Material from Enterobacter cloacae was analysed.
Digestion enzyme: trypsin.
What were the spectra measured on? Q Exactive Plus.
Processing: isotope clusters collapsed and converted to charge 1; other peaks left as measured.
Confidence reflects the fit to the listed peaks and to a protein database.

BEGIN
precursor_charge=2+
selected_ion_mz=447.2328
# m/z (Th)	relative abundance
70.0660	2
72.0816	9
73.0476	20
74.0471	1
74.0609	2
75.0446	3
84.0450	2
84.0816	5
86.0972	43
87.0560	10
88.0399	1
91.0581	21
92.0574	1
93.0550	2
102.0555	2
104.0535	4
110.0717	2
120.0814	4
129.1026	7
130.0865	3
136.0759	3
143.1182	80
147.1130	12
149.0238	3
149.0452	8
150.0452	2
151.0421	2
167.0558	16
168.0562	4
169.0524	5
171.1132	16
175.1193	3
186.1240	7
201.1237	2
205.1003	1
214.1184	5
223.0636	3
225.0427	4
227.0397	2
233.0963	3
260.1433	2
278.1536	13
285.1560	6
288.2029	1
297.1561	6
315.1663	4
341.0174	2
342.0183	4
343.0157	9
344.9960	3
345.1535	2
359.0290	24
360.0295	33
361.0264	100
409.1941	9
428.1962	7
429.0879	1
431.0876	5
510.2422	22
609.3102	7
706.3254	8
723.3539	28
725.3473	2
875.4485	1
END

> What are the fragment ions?
y1 = 147.1130, y2 = 278.1536, y3 = 409.1941, y4 = 510.2422, y5 = 609.3102, y6 = 723.3539, b2 = 171.1132, b3 = 285.1560, y1-H2O = 129.1026, y1-NH3 = 130.0865, y2-H2O = 260.1433, y6-NH3 = 706.3254, a2 = 143.1182, int(NV-CO) = 186.1240, int(VT) = 201.1237, int(TM-CO) = 205.1003, int(NV) = 214.1184, int(TM) = 233.0963, int(NVT-H2O) = 297.1561, int(NVT) = 315.1663, V immonium = 72.0816, T immonium = 74.0609, K-NH3 immonium = 84.0816, L/I immonium = 86.0972, N immonium = 87.0560, M immonium = 104.0535

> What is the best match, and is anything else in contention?
GLNVTMMK, 99%